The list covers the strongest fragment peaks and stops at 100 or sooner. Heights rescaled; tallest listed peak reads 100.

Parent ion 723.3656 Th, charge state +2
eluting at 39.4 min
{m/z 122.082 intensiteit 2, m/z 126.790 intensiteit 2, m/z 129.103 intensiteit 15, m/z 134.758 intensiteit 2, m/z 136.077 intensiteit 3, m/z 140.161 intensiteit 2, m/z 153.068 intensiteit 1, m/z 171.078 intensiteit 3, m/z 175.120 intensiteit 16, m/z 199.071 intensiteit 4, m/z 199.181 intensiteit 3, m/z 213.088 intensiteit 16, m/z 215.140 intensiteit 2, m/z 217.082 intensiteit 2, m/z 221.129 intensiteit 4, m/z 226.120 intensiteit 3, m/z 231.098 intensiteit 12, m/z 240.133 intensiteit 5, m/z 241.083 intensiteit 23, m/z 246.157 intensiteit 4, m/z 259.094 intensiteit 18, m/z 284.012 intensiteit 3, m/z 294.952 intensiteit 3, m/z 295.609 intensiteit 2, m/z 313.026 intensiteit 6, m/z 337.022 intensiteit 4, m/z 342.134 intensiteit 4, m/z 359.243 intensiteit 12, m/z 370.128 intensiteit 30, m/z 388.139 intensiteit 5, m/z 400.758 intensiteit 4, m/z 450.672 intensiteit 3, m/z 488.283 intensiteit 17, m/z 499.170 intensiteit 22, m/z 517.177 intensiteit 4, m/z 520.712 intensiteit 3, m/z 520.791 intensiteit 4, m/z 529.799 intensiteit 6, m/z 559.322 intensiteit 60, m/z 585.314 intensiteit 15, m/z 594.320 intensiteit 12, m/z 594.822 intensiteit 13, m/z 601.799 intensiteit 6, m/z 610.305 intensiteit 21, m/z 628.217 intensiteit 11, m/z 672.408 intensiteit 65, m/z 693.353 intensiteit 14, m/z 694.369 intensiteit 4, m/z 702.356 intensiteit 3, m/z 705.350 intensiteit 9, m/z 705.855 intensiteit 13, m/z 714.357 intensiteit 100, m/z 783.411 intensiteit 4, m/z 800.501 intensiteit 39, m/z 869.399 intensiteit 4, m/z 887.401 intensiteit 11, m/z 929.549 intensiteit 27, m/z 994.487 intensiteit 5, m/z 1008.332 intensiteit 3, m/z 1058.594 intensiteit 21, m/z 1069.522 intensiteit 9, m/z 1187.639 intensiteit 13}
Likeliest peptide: [+42.0106]-SEEEEKLAELAR
Assignment confidence: secure
Calculated mass: 1444.7046 Da
Source protein: HAUS augmin-like complex subunit 7 (HAUS7, Q99871)
Protein's organism: Homo sapiens
Precursor neutral mass: 1444.717 Da
Residues the ladder does not order: S1-E2
Labelled peaks: 175.120: y1, 231.098: a2, 241.083: b2-H2O, 246.157: y2, 259.094: b2, 359.243: y3, 370.128: b3-H2O, 388.139: b3, 400.758: y7++, 488.283: y4, 499.170: b4-H2O, 517.177: b4, 520.791: y9-H2O++, 529.799: y9++, 559.322: y5, 585.314: y10-H2O++, 594.320: y10++, 594.822: y10++ isotope, 628.217: b5-H2O, 672.408: y6, 714.357: prec-H2O++, 800.501: y7, 869.399: b7-H2O, 887.401: b7, 929.549: y8, 1058.594: y9, 1187.639: y10

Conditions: Material from Homo sapiens was analysed. Proteins were subjected to digestion with trypsin. The fragmentation method was HCD.